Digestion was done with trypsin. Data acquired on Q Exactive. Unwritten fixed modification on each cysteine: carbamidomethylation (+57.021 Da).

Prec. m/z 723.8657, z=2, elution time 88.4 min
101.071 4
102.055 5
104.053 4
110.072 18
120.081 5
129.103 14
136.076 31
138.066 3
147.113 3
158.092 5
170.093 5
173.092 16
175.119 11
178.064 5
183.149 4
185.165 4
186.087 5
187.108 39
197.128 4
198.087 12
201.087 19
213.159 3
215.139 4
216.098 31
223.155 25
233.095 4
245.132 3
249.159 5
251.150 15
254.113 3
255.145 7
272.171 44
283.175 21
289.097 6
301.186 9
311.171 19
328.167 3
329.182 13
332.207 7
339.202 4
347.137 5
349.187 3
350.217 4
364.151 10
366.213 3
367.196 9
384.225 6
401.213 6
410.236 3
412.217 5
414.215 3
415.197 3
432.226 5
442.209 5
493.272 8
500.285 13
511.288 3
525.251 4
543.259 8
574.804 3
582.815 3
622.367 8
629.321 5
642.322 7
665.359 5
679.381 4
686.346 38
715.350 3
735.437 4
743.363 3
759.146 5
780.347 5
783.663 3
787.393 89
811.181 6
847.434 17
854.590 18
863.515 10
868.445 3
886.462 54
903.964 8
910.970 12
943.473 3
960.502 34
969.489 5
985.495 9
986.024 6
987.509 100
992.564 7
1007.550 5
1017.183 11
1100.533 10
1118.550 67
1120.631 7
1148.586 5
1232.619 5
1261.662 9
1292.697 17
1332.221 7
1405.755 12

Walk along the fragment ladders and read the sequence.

From precursor m/z 723.8657 and charge 2+, the neutral mass comes to 1445.717 Da.

y ions, from the C-terminus, starting at water plus a proton (19.018):
y1 175.119: +156.101 = R
y2 272.171: +97.052 = P
y3 401.213: +129.042 = E
y4 500.285: +99.072 = V
y5 629.321: +129.036 = E
y6 686.346: +57.025 = G
y7 787.393: +101.047 = T
y8 886.462: +99.069 = V
y9 987.509: +101.047 = T
y10 1118.550: +131.041 = M
Step from the final y ion to the whole peptide (MH+): 328.17 = an unassigned stretch

b series, N-terminal residue first, counted from a proton (1.007):
b(n) 216.098: +215.091 = a gap consistent with N + T, or Q + S
b(n) 329.182: +113.084 = L/I

Partial sequence: <gap 215.091>LMTVTGEVEPR. I and L are not distinguished.

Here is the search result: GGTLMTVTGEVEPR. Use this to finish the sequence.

GGT weighs 215.091, for the gap of 215.091.
The peptide's calculated mass is 1445.718 Da.

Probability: 99%
Labelled peaks: {"y(1)": 175.119, "y(2)": 272.171, "y(3)": 401.213, "y(4)": 500.285, "y(5)": 629.321, "y(6)": 686.346, "y(7)": 787.393, "y(8)": 886.462, "y(9)": 987.509, "y(10)": 1118.550, "b(3)": 216.098, "b(4)": 329.182, "y(1)-NH3": 158.092, "y(2)-NH3": 255.145, "y(8)-H2O": 868.445, "y(10)-H2O": 1100.533, "b(3)-H2O": 198.087, "b(4)-H2O": 311.171, "b(5)-H2O": 442.209, "b(6)-H2O": 543.259, "b(7)-H2O": 642.322, "a(4)": 301.186, "precursor-NH3++": 715.350, "int. TL-H2O": 197.128, "int. TL": 215.139, "int. MT": 233.095, "int. LM": 245.132, "imm. E": 102.055, "imm. M": 104.053}